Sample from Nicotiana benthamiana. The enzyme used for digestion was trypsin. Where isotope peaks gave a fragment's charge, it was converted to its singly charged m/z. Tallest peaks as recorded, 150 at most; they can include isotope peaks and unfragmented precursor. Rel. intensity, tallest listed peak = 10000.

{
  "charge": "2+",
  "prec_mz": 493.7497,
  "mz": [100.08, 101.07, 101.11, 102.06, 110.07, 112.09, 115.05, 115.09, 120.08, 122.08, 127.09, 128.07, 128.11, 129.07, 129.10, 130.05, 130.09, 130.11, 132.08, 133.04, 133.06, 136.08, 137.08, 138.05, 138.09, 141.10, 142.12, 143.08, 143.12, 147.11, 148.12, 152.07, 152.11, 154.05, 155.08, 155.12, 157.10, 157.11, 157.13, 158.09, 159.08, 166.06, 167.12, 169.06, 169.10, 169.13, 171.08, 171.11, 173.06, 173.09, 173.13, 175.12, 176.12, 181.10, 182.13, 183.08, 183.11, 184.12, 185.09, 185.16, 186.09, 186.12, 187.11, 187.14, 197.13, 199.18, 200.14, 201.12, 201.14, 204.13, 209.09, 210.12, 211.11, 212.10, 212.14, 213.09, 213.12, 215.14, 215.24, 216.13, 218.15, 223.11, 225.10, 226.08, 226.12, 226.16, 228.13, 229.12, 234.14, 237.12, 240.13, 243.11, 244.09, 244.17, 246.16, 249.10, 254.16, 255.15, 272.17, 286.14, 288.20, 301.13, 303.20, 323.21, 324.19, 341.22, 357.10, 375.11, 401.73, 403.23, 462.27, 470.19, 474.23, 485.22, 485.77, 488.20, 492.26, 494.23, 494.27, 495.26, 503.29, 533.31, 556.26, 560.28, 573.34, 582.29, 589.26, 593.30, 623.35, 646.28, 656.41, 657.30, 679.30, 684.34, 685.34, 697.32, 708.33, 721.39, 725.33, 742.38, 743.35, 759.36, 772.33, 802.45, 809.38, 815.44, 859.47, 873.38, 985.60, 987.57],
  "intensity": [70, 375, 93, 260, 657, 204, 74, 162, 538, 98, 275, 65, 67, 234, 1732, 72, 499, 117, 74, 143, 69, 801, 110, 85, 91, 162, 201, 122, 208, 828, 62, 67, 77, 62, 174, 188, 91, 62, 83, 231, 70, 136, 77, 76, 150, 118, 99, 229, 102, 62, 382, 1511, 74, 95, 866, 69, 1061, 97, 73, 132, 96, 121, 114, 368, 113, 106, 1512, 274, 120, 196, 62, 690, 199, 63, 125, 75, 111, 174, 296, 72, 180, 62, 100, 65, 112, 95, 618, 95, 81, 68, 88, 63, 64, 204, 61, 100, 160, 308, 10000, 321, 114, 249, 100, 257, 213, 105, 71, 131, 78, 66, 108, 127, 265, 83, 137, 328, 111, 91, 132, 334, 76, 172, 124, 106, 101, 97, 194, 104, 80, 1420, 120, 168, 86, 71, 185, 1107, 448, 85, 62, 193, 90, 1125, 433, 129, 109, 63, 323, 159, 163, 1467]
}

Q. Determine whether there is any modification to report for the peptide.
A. No reportable modification.

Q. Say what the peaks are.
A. y1 +R (175.12), y2 +P (272.17), y4 +SD (474.23), y5 +D (589.26), y6 +G (646.28), y7 +L (759.36), b2 +QV (228.13), b3 +L (341.22), y1-H2O (157.11), y1-NH3 (158.09), y2-H2O (254.16), y2-NH3 (255.15), b2-H2O (210.12), b2-NH3 (211.11), b3-H2O (323.21), b3-NH3 (324.19), b6-H2O (582.29), b7-H2O (697.32), a1 (101.07), a2 (200.14), int(LG-CO) (143.12), int(LG) (171.11), int(GD) (173.06), int(DP-CO) (185.09), int(DP) (213.09), int(LGD) (286.14), int(GDSD) (375.11), imm(R-NH3) (112.09), y1 isotope (176.12), a2 isotope (201.14)

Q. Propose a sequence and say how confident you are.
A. QVLGDSDPR - high

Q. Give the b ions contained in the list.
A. b2 and b3.

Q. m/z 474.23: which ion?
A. The signal at m/z 474.23 corresponds to y4, namely the last 4 residues (SDPR), charge 1+.